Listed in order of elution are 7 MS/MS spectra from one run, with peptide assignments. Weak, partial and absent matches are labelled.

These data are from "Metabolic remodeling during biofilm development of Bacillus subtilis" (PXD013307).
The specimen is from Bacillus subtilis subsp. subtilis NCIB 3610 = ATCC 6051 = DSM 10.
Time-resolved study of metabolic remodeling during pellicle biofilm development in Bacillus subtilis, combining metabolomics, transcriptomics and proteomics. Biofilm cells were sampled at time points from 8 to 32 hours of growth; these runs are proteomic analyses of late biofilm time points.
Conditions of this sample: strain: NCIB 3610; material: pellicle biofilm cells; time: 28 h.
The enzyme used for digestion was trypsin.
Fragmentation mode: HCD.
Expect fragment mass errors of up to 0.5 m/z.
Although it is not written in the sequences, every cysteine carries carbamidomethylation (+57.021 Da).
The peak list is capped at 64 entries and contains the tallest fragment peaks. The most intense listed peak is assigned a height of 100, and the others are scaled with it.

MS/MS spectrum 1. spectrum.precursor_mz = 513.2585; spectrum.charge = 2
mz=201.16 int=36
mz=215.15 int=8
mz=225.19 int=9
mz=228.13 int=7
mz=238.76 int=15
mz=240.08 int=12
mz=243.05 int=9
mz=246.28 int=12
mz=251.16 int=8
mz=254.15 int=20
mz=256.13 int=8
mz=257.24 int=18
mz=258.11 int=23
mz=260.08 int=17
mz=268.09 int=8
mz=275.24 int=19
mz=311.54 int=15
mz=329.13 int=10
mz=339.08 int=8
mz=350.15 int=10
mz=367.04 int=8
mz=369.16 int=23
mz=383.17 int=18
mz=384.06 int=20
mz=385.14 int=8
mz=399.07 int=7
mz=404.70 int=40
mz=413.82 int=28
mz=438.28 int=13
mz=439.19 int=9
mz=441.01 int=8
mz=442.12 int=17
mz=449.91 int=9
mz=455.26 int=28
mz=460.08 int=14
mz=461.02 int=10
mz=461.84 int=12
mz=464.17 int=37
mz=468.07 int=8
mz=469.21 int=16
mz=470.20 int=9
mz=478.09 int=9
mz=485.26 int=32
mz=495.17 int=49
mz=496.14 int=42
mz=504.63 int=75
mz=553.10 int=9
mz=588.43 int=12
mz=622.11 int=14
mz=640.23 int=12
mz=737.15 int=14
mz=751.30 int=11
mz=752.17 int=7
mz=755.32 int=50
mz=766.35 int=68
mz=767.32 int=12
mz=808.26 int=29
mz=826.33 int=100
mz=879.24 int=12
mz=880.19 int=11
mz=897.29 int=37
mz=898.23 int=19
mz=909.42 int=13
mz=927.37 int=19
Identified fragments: y2 (275.24); y3 (438.28); y7 (766.35); y8 (897.29); b2 (260.08); b6 (588.43); b7 (751.30); b8 (879.24); y2-NH3 (258.11); b2-NH3 (243.05); parent-H2O++ (504.63); y7 iso1 (767.32); y8 iso1 (898.23)
Call: KMGEAAYQK, possible, 60%

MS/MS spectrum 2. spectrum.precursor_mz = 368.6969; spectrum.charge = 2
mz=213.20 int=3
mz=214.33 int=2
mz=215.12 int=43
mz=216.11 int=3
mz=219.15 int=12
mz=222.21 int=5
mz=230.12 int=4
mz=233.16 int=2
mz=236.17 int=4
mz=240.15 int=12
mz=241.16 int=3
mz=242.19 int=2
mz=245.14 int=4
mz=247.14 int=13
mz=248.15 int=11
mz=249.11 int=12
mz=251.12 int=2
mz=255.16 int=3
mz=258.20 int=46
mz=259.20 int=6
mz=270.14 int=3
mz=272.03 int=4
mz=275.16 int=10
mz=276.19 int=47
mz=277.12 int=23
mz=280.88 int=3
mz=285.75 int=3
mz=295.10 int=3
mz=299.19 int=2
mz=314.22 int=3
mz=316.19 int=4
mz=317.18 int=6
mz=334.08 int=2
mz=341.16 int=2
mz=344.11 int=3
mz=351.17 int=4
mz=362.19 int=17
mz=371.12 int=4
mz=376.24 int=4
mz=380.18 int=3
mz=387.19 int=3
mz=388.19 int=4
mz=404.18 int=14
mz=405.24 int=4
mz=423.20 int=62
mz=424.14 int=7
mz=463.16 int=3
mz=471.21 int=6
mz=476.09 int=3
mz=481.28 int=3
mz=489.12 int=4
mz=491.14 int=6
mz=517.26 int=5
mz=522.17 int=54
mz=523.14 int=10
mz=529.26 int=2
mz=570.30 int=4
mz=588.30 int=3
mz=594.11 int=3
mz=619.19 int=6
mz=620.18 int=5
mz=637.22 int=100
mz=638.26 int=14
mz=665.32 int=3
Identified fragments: -
Call: no peptide assigned

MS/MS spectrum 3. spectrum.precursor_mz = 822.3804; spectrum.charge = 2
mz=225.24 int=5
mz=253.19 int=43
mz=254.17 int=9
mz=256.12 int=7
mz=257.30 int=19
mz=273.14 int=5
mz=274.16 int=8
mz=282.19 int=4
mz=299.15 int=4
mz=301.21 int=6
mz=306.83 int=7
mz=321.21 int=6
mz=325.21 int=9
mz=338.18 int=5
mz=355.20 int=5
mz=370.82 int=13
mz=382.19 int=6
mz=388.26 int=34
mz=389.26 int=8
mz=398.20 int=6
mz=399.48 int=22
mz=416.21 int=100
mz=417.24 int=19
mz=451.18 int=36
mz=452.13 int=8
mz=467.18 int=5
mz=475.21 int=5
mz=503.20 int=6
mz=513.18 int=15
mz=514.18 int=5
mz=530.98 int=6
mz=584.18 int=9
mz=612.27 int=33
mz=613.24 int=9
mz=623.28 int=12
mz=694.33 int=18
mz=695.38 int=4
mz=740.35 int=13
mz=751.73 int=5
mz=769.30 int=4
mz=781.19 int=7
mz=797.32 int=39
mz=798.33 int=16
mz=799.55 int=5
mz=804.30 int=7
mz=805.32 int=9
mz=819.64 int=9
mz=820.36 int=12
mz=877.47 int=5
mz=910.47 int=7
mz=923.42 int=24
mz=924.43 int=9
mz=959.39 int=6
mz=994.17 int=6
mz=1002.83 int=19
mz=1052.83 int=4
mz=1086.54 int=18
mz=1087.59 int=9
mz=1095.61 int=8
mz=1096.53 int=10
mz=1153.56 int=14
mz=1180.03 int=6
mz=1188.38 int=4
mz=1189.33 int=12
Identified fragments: -
Call: not identified

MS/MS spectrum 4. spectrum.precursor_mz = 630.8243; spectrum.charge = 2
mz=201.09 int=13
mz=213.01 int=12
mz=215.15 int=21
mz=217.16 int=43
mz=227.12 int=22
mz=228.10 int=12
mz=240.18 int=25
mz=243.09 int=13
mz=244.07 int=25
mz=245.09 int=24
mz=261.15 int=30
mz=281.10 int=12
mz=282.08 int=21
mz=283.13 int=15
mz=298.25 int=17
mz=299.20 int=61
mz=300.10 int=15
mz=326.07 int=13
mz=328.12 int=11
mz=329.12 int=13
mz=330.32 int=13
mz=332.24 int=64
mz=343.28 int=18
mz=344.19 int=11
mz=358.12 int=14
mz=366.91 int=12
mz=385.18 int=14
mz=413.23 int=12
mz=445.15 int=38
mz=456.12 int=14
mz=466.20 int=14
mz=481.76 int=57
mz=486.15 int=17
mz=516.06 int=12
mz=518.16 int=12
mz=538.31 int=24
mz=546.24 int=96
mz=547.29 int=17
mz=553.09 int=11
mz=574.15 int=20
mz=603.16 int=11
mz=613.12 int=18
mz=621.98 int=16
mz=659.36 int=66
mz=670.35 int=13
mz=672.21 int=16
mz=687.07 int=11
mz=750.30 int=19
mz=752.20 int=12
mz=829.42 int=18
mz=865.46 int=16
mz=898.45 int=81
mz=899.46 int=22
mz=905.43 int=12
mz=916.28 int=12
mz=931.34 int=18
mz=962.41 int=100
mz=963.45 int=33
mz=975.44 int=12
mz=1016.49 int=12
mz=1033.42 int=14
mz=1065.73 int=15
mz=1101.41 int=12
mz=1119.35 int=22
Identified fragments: y3 (343.28); y4 (456.12); y5 (603.16); y6 (750.30); y7 (865.46); y8 (962.41); y8++ (481.76); y9++ (538.31); b3 (299.20); y3-NH3 (326.07); b3-H2O (281.10); b3-NH3 (282.08); parent-H2O++ (621.98); y8 iso1 (963.45)
Call: NALPDFM[Oxidation]LPAR, confident, 98%

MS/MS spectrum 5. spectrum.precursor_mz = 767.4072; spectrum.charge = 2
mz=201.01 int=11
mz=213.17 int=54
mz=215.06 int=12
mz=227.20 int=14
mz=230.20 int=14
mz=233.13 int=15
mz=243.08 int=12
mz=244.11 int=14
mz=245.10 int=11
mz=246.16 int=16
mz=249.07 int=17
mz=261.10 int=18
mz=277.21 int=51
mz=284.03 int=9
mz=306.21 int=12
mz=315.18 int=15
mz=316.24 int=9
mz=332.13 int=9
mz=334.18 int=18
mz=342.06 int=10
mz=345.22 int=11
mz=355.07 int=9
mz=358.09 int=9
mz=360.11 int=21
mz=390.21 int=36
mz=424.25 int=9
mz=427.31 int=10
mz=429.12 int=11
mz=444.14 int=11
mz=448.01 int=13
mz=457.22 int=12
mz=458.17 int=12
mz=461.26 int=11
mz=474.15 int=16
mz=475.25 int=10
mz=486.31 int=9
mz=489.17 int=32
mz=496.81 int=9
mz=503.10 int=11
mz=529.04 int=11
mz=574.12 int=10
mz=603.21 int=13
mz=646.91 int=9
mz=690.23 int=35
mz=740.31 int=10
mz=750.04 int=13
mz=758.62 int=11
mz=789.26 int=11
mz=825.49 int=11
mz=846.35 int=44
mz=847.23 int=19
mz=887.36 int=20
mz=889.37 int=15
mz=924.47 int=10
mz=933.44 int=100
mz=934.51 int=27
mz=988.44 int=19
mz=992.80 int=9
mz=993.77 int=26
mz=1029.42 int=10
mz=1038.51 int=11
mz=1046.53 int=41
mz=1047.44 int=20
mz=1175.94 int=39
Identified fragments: -
Call: no confident match

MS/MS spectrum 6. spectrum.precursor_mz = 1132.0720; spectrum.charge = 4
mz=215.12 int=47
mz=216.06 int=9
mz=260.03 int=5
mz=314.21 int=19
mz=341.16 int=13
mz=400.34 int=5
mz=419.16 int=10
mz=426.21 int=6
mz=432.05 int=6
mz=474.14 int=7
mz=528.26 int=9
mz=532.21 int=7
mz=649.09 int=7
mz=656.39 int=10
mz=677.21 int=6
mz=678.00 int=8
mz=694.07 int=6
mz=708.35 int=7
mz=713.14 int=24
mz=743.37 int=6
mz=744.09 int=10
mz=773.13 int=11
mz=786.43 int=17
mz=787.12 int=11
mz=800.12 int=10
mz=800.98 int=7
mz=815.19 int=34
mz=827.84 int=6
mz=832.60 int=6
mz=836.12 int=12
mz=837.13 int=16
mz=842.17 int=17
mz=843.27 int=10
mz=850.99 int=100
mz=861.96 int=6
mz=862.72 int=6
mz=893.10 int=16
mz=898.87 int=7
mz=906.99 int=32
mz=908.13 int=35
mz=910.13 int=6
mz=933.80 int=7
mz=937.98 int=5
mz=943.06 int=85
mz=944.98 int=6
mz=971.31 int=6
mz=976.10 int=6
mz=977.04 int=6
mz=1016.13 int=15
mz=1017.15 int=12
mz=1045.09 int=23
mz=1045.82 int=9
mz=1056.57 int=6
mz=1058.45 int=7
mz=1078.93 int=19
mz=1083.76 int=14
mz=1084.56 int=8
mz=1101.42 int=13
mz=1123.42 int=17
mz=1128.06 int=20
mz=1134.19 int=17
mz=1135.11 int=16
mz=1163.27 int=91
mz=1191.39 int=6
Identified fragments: -
Call: unidentified

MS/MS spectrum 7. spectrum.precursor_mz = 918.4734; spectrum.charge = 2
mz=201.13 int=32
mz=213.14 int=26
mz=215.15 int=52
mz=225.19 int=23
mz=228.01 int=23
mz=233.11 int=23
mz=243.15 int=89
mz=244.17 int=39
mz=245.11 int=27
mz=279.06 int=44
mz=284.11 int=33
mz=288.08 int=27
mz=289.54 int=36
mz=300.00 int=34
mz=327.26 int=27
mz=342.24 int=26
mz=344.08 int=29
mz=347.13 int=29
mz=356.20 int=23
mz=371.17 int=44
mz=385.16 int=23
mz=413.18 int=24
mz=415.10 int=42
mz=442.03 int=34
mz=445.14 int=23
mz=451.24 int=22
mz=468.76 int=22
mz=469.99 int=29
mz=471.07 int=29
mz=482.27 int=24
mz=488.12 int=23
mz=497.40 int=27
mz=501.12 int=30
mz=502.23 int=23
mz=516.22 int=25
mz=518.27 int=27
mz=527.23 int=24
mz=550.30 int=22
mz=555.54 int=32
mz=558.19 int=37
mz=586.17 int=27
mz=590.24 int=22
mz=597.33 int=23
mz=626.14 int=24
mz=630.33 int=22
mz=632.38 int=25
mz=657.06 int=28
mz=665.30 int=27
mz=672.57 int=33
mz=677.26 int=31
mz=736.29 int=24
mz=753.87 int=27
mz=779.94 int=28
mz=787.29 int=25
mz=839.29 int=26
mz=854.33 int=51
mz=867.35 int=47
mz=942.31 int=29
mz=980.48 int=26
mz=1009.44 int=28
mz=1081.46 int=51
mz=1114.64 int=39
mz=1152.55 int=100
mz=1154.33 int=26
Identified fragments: -
Call: none found